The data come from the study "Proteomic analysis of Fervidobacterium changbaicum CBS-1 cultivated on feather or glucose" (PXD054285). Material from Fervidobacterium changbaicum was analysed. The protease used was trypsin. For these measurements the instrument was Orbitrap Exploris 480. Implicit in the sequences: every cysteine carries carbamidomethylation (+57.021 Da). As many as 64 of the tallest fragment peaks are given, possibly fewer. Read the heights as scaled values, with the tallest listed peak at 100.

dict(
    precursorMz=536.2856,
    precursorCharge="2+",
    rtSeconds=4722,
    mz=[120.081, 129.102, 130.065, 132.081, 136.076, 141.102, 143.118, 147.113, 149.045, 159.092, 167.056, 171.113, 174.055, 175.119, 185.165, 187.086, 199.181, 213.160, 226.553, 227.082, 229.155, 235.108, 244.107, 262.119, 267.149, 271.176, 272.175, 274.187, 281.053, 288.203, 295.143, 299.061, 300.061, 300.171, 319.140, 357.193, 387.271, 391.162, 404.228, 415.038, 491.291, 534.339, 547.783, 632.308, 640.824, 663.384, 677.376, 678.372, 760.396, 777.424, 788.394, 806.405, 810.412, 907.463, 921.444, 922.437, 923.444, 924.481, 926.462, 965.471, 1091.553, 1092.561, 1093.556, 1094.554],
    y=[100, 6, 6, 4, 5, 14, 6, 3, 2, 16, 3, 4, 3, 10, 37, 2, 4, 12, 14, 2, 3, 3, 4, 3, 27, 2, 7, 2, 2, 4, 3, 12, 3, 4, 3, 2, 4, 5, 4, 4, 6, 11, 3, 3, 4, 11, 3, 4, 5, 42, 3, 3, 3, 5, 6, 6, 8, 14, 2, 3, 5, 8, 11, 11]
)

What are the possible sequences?
1) FFNEFVIR [firm, 99%]

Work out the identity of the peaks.
120.08,F immonium
175.12,y1
185.17,VI-28 internal
213.16,VI internal
262.12,FN internal
267.15,a2
271.18,y2-17
288.20,y2
295.14,b2
387.27,y3
391.16,FNE internal
534.34,y4
663.38,y5
760.40,y6-17
777.42,y6
907.46,y7-17